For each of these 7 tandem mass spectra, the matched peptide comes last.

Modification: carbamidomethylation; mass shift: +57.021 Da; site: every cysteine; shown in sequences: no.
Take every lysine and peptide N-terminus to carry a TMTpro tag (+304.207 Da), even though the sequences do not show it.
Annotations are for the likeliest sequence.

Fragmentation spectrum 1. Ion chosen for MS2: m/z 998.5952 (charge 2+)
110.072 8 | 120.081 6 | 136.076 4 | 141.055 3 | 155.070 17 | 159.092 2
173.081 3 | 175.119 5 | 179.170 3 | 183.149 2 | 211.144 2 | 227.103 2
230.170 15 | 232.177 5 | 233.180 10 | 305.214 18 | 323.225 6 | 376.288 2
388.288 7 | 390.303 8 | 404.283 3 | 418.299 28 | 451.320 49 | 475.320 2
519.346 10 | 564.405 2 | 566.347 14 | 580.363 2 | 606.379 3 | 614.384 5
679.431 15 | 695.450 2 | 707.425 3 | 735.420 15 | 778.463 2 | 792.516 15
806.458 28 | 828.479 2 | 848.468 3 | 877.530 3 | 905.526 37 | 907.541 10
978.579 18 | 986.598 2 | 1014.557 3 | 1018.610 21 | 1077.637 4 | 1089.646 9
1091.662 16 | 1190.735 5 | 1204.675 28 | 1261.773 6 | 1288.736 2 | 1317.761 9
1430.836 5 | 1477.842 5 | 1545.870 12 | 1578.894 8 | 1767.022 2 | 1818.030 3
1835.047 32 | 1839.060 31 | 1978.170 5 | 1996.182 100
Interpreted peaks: 451.32 y1, 566.35 y2, 679.43 y3, 792.52 y4, 907.54 y5, 978.58 y6, 1091.66 y7, 1190.74 y8, 1261.77 y9, 1477.84 y11, 1578.89 y12, 418.30 b1, 519.35 b2, 606.38 b3, 735.42 b4, 806.46 b5, 905.53 b6, 1018.61 b7, 1089.65 b8, 1204.68 b9, 1317.76 b10, 1430.84 b11, 1545.87 b12, 390.30 a1, 707.43 a4, 778.46 a5, 877.53 a6, 1996.18 precursor, 305.21 cleaved tag
Sequence: LTSEAVIADILDK 99%
Intensity explained: 71% | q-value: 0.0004 | Observed mass: 1995.176 Da

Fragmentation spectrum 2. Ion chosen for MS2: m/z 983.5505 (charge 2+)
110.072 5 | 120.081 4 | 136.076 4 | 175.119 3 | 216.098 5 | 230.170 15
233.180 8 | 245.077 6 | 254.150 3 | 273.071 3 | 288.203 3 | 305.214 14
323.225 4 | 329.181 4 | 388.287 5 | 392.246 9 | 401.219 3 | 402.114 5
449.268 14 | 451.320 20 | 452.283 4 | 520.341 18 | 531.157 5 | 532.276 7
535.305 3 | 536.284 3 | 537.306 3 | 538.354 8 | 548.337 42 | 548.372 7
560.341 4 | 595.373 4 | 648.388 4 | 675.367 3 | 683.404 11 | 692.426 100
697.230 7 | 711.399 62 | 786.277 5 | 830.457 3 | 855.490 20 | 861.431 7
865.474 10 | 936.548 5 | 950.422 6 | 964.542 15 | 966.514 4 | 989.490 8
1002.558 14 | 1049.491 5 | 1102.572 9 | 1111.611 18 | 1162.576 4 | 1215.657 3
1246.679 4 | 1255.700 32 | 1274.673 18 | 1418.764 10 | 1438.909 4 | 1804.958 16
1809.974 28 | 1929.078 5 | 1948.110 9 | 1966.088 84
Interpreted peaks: 451.32 y1, 538.35 y2, 595.37 y3, 692.43 y4, 855.49 y5, 1002.56 y6, 1255.70 y9, 1418.76 y10, 392.25 b1, 449.27 b2, 548.34 b3, 711.40 b4, 865.47 b6, 964.54 b7, 1111.61 b8, 1274.67 b9, 520.34 a3, 683.40 a4, 936.55 a7, 1246.68 a9, 1966.09 precursor, 254.15 int(PGV), 401.22 int(PGVF), 120.08 immonium F, 136.08 immonium Y, 305.21 cleaved tag
Sequence: SGVYPGVFYPGSK 99%
Intensity explained: 70% | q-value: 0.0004 | Observed mass: 1965.086 Da

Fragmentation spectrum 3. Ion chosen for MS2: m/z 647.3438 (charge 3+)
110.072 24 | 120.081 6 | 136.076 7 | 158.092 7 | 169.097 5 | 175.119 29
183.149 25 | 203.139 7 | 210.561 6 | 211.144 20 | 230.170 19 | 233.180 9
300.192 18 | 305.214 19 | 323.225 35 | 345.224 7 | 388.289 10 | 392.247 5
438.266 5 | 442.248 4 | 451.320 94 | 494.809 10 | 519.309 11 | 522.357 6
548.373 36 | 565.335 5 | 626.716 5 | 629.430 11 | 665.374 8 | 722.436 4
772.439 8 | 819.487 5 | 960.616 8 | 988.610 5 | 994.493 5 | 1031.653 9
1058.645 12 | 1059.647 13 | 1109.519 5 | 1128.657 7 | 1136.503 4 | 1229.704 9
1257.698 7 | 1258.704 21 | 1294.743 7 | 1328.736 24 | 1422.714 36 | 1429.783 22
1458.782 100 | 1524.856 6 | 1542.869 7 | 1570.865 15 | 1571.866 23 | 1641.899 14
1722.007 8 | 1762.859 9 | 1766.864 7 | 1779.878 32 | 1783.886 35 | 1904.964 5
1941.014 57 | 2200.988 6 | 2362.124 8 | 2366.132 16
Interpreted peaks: 175.12 y1, 994.49 y8, 1109.52 y9, 519.31 b2, 158.09 y1-17, 120.08 immonium F, 305.21 cleaved tag
Sequence: VDVGRDQEFTVNTR 90%
Intensity explained: 8% | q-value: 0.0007 | Observed mass: 1939.010 Da

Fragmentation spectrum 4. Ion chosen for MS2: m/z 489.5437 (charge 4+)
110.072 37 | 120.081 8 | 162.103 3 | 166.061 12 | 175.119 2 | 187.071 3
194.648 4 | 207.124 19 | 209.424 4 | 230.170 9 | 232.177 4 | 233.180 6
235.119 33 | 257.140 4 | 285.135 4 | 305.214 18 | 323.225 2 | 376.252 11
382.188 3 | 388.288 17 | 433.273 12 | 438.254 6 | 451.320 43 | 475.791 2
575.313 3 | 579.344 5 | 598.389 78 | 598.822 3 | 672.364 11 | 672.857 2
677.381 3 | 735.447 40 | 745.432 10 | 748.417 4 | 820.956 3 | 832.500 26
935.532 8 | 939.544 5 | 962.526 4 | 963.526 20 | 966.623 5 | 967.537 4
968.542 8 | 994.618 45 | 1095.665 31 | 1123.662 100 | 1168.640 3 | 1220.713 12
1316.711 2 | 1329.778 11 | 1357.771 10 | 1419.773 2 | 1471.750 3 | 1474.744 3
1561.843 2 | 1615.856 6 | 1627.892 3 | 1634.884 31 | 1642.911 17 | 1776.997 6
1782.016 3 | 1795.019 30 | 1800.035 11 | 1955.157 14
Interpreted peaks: 451.32 y1, 598.39 y2, 735.45 y3, 832.50 y4, 376.25 b1, 433.27 b2, 994.62 b4, 1123.66 b5, 1220.71 b6, 1357.77 b7, 966.62 a4, 1095.67 a5, 1329.78 a7, 1955.16 precursor, 187.07 int(GE), 207.12 int(PH-28), 235.12 int(PH), 257.14 int(HF-28), 285.14 int(HF), 382.19 int(PHF), 748.42 int(GEKE), 110.07 immonium H, 120.08 immonium F, 305.21 cleaved tag
Sequence: AGEKEPHFK 99%
Intensity explained: 67% | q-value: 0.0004 | Observed mass: 1954.146 Da

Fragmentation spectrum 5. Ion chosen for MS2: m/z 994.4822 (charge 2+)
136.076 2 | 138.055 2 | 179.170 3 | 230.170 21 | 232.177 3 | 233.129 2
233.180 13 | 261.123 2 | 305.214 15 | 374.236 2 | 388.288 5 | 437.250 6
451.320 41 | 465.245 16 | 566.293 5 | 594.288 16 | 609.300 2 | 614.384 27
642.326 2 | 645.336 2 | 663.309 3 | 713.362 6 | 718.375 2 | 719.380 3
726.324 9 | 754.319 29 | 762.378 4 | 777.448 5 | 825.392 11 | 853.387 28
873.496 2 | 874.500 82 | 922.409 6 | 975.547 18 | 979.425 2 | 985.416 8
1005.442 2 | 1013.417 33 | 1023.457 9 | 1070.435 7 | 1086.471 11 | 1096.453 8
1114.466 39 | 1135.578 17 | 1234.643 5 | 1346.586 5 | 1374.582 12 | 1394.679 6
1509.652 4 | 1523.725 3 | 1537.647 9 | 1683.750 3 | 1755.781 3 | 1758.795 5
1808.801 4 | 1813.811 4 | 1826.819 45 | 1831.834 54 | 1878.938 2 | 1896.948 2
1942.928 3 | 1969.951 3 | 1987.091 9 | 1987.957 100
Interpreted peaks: 451.32 y1, 614.38 y2, 777.45 y3, 874.50 y4, 975.55 y5, 1135.58 y6, 1234.64 y7, 1394.68 y8, 1523.73 y9, 465.25 b1, 594.29 b2, 754.32 b3, 853.39 b4, 1013.42 b5, 1114.47 b6, 1374.58 b8, 1537.65 b9, 1096.45 b6-18, 437.25 a1, 566.29 a2, 726.32 a3, 825.39 a4, 1086.47 a6, 1346.59 a8, 1509.65 a9, 1987.96 precursor, 233.13 int(PY-28), 261.12 int(PY), 136.08 immonium Y, 305.21 cleaved tag
Sequence: CECVCTPYYK 99%
Intensity explained: 69% | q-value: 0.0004 | Observed mass: 1986.950 Da

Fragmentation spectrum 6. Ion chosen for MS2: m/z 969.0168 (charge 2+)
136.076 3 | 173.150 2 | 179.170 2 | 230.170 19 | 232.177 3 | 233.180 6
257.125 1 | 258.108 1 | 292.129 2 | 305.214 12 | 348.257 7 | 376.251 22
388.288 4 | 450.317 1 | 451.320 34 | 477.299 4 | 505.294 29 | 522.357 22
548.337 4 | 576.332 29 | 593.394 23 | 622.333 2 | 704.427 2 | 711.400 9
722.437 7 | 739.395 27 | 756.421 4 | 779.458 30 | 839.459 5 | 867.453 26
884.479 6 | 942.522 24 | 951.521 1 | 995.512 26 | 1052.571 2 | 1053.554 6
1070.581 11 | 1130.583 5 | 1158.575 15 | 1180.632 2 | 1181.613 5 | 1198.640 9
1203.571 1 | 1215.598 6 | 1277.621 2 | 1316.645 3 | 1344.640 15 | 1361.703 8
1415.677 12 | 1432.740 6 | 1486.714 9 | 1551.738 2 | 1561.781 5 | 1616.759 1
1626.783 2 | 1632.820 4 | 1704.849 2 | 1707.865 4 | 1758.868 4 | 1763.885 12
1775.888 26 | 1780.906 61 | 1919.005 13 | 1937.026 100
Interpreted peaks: 451.32 y1, 522.36 y2, 593.39 y3, 722.44 y4, 779.46 y5, 942.52 y6, 1070.58 y7, 1198.64 y8, 1361.70 y9, 1432.74 y10, 1561.78 y11, 376.25 b1, 505.29 b2, 576.33 b3, 739.40 b4, 867.45 b5, 995.51 b6, 1158.58 b7, 1215.60 b8, 1344.64 b9, 1415.68 b10, 1486.71 b11, 704.43 y4-18, 1052.57 y7-18, 1053.55 y7-17, 1180.63 y8-18, 1181.61 y8-17, 348.26 a1, 477.30 a2, 548.34 a3, 711.40 a4, 839.46 a5, 1130.58 a7, 1316.65 a9, 1937.03 precursor, 257.13 int(QQ), 258.11 int(GEA), 292.13 int(YQ), 136.08 immonium Y, 305.21 cleaved tag
Sequence: AEAYQQYGEAAK 99%
Intensity explained: 75% | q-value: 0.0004 | Observed mass: 1936.019 Da

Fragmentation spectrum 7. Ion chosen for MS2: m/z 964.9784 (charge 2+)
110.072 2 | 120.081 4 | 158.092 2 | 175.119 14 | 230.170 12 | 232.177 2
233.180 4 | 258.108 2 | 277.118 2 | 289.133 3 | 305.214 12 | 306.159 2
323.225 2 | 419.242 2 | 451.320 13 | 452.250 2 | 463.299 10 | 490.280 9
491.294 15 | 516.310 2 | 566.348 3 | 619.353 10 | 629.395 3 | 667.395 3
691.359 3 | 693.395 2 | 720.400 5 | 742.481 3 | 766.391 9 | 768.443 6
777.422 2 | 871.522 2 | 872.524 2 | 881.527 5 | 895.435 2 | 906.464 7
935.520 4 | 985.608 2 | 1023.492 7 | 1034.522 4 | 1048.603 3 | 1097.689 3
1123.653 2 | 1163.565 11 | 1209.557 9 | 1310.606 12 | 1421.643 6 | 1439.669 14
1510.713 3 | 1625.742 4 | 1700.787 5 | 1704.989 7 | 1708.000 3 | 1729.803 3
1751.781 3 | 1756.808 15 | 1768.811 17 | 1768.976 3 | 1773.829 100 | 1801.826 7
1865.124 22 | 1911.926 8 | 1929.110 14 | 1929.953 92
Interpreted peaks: 175.12 y1, 306.16 y2, 419.24 y3, 490.28 y4, 766.39 y6, 895.44 y7, 1023.49 y8, 1209.56 y10, 1310.61 y11, 491.29 b1, 619.35 b2, 720.40 b3, 777.42 b4, 906.46 b5, 1034.52 b6, 1163.57 b7, 1439.67 b9, 1510.71 b10, 158.09 y1-17, 289.13 y2-17, 463.30 a1, 120.08 immonium F, 305.21 cleaved tag
Sequence: WQTGEQEFEALMR 99%
Intensity explained: 30% | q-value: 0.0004 | Observed mass: 1927.942 Da

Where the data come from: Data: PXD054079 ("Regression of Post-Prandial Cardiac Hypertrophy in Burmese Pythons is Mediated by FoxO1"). Organism: Python bivittatus. Digest: trypsin. Instrument for these spectra: Q Exactive HF-X. Multiply charged fragments may be listed at their singly charged m/z, since the data were charge-deconvoluted.